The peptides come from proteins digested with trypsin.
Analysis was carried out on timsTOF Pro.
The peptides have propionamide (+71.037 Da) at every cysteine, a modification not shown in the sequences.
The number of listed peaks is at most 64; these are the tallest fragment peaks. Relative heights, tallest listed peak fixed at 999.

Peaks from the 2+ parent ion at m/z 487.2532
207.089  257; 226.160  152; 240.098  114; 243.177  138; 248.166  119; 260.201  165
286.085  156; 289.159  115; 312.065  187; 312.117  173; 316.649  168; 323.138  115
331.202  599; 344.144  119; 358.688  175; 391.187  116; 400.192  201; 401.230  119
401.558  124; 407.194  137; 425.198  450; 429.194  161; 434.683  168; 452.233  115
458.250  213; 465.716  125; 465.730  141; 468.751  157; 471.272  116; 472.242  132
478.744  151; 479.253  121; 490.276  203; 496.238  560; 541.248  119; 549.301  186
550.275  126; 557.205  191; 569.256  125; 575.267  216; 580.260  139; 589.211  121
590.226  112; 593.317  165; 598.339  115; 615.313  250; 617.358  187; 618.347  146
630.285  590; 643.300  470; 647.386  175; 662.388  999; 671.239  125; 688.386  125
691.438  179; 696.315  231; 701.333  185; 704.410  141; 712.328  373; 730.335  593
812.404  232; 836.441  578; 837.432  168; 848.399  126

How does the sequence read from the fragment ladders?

A neutral mass of 972.492 Da follows from the precursor at m/z 487.2532 with charge 2+.

Series: y; read from: C-terminus; start: water plus a proton (19.018):
y 331.202: +312.184 = a gap consistent with R + R
y 549.301: +218.099 = a gap, perhaps A + F
y 662.388: +113.087 = L/I
y 836.441: +174.053 = C(+71.04)
Beyond the last y ion, up to the whole peptide (MH+): 137.06 = H

From a start of one proton (1.007), the b ions read from the N-terminal end:
b2 312.117: +311.110 = a gap, perhaps C(+71.04) + H
b3 425.198: +113.081 = L/I
b4 496.238: +71.040 = A
b5 643.300: +147.062 = F
b6 730.335: +87.035 = S
The whole peptide (MH+ - H2O) lies 225.15 above the last b ion, matching a gap, perhaps K + P

Sequence with mass gaps: HCLAFS<gap 225.15>. L stands for leucine or isoleucine, which have the same mass.

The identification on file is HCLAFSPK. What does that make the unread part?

Gap 225.15 -> PK (225.148)
Whole peptide: calculated 972.485 Da, measured 972.492.

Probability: 0.99
Fragment assignments: 331.202: y3, 549.301: y5, 662.388: y6, 836.441: y7, 312.117: b2, 425.198: b3, 496.238: b4, 643.300: b5, 730.335: b6, 407.194: b3-18, 712.328: b6-18, 615.313: a5, 478.744: p-17^2+